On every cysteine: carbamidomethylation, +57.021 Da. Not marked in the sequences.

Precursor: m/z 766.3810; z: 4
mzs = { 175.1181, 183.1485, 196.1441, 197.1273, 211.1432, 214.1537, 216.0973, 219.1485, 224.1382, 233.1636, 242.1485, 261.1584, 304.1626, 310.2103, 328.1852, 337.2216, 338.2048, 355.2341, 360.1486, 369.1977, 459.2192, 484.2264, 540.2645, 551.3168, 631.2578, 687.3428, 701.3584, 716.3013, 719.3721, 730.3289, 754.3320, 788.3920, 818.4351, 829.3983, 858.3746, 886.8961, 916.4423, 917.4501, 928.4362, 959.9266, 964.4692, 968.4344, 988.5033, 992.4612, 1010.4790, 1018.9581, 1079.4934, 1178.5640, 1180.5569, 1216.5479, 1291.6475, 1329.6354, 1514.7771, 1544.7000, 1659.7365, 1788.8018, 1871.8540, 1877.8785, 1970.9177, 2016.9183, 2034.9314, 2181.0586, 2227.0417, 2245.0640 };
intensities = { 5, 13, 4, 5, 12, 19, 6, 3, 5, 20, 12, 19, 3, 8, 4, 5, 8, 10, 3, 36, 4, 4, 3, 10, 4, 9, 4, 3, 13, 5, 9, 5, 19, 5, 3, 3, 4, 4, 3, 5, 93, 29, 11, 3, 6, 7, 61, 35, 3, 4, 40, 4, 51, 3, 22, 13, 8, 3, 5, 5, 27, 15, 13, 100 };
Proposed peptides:
* IFVGSSQVPIVFENTDLHSYVVM[+15.9949]N[+0.9840]HGR (prob. 0.98)
Intensity explained: 56%
Bonds covered: 17 of 26
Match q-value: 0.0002
From protein: Nidogen-1 (NID1, P14543)
Taxon: Homo sapiens
Matched peaks: 175.1181 y1, 183.1485 internal-PI-CO, 197.1273 internal-VP, 211.1432 internal-PI, 216.0973 internal-SQ, 233.1636 a2, 261.1584 b2, 304.1626 internal-FVG, 310.2103 internal-VPI, 360.1486 internal-GSSQ, 369.1977 y3, 484.2264 y4, 631.2578 y5, 701.3584 b7-H2O, 719.3721 b7, 730.3289 y6, 818.4351 b8, 829.3983 y7, 959.9266 y16-NH3^2, 968.4344 y16^2, 992.4612 y8, 1079.4934 y9, 1216.5479 y10, 1329.6354 y11, 1659.7365 y14, 1788.8018 y15, 1871.8540 y16-CH4SO, 2016.9183 y17-H2O, 2034.9314 y17, 2181.0586 y19-CH4SO, 2227.0417 y19-H2O, 2245.0640 y19

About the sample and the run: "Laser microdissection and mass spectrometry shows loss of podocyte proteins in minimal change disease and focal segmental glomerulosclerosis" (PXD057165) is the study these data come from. Taxon: Homo sapiens. Conditions of this sample: material: kidney glomeruli (laser-microdissected, FFPE biopsy); clinical group: control (time zero kidney transplant). Digest: trypsin. The peptides were measured on Q Exactive.